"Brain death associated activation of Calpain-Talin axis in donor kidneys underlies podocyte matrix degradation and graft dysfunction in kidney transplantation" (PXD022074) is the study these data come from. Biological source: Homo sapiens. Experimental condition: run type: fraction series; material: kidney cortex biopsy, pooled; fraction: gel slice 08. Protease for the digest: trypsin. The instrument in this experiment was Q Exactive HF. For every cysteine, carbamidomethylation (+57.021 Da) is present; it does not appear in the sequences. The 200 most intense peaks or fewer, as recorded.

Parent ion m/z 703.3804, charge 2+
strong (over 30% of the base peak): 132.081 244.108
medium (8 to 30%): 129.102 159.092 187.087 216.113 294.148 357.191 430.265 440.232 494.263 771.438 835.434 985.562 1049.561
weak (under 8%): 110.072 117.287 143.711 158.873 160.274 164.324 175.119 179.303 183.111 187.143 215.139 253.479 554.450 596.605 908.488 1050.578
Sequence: GWLTINNISLM(+15.99)K
Match confidence: 90%
PTMs: oxidation on M11
Precursor error: +1.9 ppm
Matched intensity: 71%
Bonds covered: 5 of 11
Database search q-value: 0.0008
Protein: Dynamin-2 (DNM2, P50570)
Location: 524-535
Organism: Homo sapiens
Order not fixed by the main ion series: G1-W2, T4-I5, N6-I8, S9-L10, M11-K12
Matched peaks: y(1)-H2O at 129.10, imm W at 159.09, internal LT-CO at 187.14, internal LT at 215.14, a(2) at 216.11, b(2) at 244.11, y(2) at 294.15, b(3) at 357.19, y(4)-CH4SO at 430.27, b(4)-H2O at 440.23, y(4) at 494.26, y(7)-CH4SO at 771.44, y(7) at 835.43, y(9)-CH4SO at 985.56, y(9) at 1049.56